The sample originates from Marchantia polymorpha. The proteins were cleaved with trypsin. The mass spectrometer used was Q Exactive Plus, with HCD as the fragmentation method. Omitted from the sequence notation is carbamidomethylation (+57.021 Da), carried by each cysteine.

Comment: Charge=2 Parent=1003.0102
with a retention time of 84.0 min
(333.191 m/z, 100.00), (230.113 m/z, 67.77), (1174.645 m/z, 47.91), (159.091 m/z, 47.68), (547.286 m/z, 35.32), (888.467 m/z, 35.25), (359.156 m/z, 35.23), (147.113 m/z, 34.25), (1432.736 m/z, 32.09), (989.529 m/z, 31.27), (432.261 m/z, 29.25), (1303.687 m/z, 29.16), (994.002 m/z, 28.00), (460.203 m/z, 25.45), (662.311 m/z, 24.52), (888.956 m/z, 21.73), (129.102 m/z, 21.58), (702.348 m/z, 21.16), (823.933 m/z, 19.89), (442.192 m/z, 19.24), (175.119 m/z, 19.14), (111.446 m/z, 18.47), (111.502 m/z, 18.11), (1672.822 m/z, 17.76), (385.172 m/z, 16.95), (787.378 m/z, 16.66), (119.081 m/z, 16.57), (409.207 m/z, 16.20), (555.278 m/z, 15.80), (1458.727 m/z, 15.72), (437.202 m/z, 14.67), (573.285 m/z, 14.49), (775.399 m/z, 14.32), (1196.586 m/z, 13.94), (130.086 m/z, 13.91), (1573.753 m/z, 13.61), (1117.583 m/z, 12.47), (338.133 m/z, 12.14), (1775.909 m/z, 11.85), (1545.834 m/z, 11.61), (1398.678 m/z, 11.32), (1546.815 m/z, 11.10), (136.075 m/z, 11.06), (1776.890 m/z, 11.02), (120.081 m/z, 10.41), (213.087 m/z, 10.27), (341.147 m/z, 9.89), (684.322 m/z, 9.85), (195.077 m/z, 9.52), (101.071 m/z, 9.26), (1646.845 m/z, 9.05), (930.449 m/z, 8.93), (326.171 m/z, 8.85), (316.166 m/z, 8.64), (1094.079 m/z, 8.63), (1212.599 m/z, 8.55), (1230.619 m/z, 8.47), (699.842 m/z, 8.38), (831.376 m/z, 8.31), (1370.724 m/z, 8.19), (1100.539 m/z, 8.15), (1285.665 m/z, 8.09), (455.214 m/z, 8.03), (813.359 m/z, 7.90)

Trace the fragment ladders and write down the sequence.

The precursor ion (m/z 1003.0102, charge 2+) has a neutral mass of 2004.006 Da.

y series from the C-terminal end, starting value H2O + H+ (19.018):
y1 147.113: +128.095 = K
y2 333.191: +186.078 = W
y3 432.261: +99.070 = V
y4 547.286: +115.025 = D
y5 662.311: +115.025 = D
y6 775.399: +113.088 = L/I
y8 989.529: +214.130 = a gap that may be L/I + T (this step gives no order)
y10 1174.645: +185.116 = a gap that may be G + K (this step gives no order)
y11 1303.687: +129.042 = E
y12 1432.736: +129.049 = E
y 1775.909: +343.173 = a stretch that the mass alone does not identify
Last y ion to MH+: 229.10 = a gap that may be Q + T (this step gives no order)

Starting from a proton (1.007), the b series reads from the N-terminus:
b2 230.113: +229.106 = a gap that may be Q + T (this step gives no order)
b3 359.156: +129.043 = E
b4 460.203: +101.047 = T
b5 573.285: +113.082 = L/I
b7 831.376: +258.091 = maybe E + E
b 1230.619: +399.243 = a stretch that the mass alone does not identify
b 1458.727: +228.108 = a gap that may be D + L/I, or E + V, or M + P (this step gives no order)
b 1573.753: +115.026 = D
b 1672.822: +99.069 = V
MH+ minus water minus the last b ion: 314.18 = a gap that may be K + W (this step gives no order)

So far the sequence reads [gap 229.106]ETLEE[gap 185.116][gap 214.130]LDDVWK, with masses in place of the unread parts. Each L may be isoleucine.

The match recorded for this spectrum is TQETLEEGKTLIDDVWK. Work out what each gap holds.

229.106 = TQ (calculated 229.106)
185.116 = GK (calculated 185.116)
214.130 = TL (calculated 214.132)
Peptide mass: 2004.005 Da (calculated).

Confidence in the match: 99%
Peak identities: 333.19 [y2]; 230.11 [b2]; 1174.65 [y10]; 159.09 [Imm-W]; 547.29 [y4]; 359.16 [b3]; 147.11 [y1]; 1432.74 [y12]; 989.53 [y8]; 432.26 [y3]; 1303.69 [y11]; 994.00 [precursor-H2O++]; 460.20 [b4]; 662.31 [y5]; 129.10 [y1-H2O]; 823.93 [y14++]; 442.19 [b4-H2O]; 1672.82 [b15]; 787.38 [b14++]; 555.28 [b5-H2O]; 1458.73 [b13]; 573.29 [b5]; 775.40 [y6]; 130.09 [y1-NH3]; 1573.75 [b14]; 1775.91 [y15]; 213.09 [b2-NH3]; 341.15 [b3-H2O]; 684.32 [b6-H2O]; 101.07 [Imm-Q]; 1646.85 [y14]; 316.17 [y2-NH3]; 1212.60 [b11-H2O]; 1230.62 [b11]; 831.38 [b7]; 1285.67 [y11-H2O]; 813.36 [b7-H2O]